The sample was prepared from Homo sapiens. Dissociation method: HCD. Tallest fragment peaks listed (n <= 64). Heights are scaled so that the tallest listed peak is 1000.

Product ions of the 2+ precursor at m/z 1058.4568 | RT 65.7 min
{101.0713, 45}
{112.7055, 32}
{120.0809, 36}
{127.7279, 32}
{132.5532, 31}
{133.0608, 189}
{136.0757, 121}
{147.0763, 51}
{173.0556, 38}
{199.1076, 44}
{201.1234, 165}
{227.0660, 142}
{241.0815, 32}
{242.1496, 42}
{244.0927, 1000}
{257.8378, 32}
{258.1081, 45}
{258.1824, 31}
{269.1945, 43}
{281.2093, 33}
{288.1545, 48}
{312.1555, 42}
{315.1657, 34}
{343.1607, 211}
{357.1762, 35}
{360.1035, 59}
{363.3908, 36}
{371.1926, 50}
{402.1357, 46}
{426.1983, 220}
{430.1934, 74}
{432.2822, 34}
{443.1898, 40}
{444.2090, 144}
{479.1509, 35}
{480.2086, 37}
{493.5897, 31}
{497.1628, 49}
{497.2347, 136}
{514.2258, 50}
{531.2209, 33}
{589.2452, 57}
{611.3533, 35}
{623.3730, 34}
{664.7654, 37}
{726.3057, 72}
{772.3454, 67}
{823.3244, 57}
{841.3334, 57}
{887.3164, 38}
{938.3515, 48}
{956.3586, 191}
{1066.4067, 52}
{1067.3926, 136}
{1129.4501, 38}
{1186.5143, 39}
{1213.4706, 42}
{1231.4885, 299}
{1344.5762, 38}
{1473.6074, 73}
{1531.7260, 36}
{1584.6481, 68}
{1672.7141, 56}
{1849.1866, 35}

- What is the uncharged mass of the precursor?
  2114.899 Da, calculated as (m/z − 1.00728) × 2.

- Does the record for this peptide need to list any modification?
  Yes, the peptide is modified: deamidation on N12.

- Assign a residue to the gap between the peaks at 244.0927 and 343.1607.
  The gap equals 99.0680 and corresponds to valine (V), which has a residue mass of 99.0684.

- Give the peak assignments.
  101.07: Imm-Q; 120.08: Imm-F; 173.06: int DG; 199.11: int PT; 201.12: int VT; 227.07: b2-NH3; 244.09: b2; 258.11: int QE; 288.15: y3; 315.17: a3; 343.16: b3; 371.19: int QEI; 426.20: b4-H2O; 430.19: int TAQE; 444.21: b4; 497.16: int DN[Deamidated]HE; 497.23: b5-H2O; 589.25: y6; 726.31: y7; 772.35: b7; 823.32: y8-H2O; 841.33: y8; 938.35: y9-H2O; 956.36: y9; 1066.41: y10-H2O; 1067.39: y10-NH3; 1213.47: y11-H2O; 1231.49: y11; 1344.58: y12; 1473.61: y13; 1584.65: y14-NH3; 1672.71: y15

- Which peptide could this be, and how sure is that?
  DQVTAQEIFQDN[Deamidated]HEDGPTA
ID confidence: very high

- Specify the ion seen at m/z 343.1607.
  The signal at m/z 343.1607 is annotated b3: the first 3 residues (DQV), charge 1+.